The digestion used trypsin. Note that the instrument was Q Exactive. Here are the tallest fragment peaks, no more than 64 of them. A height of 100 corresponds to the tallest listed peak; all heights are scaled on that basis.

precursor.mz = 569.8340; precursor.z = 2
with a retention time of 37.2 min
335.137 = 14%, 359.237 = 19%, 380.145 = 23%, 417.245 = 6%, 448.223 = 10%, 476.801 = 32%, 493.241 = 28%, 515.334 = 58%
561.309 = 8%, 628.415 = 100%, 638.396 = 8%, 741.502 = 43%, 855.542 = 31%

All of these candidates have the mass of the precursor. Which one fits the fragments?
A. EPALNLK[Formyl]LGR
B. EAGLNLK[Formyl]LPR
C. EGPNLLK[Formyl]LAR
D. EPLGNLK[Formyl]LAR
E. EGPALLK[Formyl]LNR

Candidate C: EGPNLLK[Formyl]LAR.

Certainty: highly likely, 90%
Annotated peaks: 359.24 y3 +LAR, 515.33 y4 +K[Formyl], 628.42 y5 +L, 741.50 y6 +L, 855.54 y7 +N, 476.80 y8++ +P, 493.24 b5-H2O